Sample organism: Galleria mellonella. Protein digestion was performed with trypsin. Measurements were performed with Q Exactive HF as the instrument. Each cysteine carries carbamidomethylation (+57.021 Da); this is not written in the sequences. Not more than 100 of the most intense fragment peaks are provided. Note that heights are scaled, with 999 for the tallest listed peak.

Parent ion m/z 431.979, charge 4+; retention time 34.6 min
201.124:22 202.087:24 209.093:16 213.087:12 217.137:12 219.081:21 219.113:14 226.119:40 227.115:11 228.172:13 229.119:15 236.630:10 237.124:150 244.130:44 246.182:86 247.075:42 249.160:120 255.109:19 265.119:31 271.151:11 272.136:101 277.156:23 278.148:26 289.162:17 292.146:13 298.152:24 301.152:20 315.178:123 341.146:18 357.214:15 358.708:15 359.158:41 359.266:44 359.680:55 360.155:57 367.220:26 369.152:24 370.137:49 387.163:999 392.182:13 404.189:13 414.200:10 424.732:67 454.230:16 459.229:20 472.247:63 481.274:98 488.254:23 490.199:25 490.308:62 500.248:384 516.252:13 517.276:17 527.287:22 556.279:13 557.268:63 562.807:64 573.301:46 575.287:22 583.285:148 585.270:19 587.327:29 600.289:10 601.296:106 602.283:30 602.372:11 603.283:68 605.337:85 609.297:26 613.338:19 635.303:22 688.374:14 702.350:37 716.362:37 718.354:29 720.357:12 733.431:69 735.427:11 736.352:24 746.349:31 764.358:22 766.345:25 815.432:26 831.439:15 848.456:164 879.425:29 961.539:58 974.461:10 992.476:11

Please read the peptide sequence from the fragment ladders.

Precursor record: m/z 431.979 | charge 4+ | neutral mass 1723.887 Da.

Stepping through the y ions from the C-terminus, beginning from water plus a proton (19.018):
y2 246.182: +227.164 = possibly K + V (order not shown)
y3 359.266: +113.084 = L/I
y4 490.308: +131.042 = M
y5 605.337: +115.029 = D
y6 733.431: +128.094 = K
y7 848.456: +115.025 = D
y8 961.539: +113.083 = L/I
Last y -> MH+ (whole peptide): 763.36 = a stretch that the mass alone does not identify

b series, N-terminal end first, starting from the mass of a proton (1.007):
b2 272.136: +271.129 = possibly D + R (order not shown)
b3 387.163: +115.027 = D
b4 500.248: +113.085 = L/I
b5 601.296: +101.048 = T
b6 764.358: +163.062 = Y
b8 992.476: +228.118 = possibly D + L/I, or E + V (order not shown)

What the steps support is (271.129 Da)DLTYLDKDML(227.164 Da); they leave the rest open. L is written for L/I.

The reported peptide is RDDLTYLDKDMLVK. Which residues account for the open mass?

271.129 Da is RD, whose residues add up to 271.128.
227.164 Da is VK, whose residues add up to 227.163.
The peptide's calculated mass is 1723.881 Da.

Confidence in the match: very high, 99%
Fragment annotation: 387.163 = b3+; 500.248 = b4+; 848.456 = y7+; 237.124 = int. TY-CO; 583.285 = b5-H2O+; 249.160 = int. YL-CO; 601.296 = b5+; 272.136 = b2+; 481.274 = y8++; 246.182 = y2+; 605.337 = y5+; 733.431 = y6+; 424.732 = y7++; 562.807 = y9++; 490.308 = y4+; 961.539 = y8+; 370.137 = b3-NH3+; 573.301 = a5+; 244.130 = int. DK; 359.266 = y3+; 247.075 = int. DM; 359.158 = int. DKD; 746.349 = b6-H2O+; 265.119 = int. TY; 587.327 = y5-H2O+; 367.220 = y6++; 609.297 = b10-H2O++; 490.199 = int. DKDM; 369.152 = b3-H2O+; 488.254 = int. KDML; 277.156 = int. YL; 201.124 = int. DL-CO; 764.358 = b6+; 219.081 = int. DM-CO; 301.152 = b5++; 459.229 = int. DMLV; 255.109 = b2-NH3+; 357.214 = int. LDK; 358.708 = y6-NH3++; 229.119 = int. DL; 392.182 = int. YLD; 292.146 = b5-H2O++; 228.172 = y2-H2O+; 992.476 = b8+; 974.461 = b8-H2O+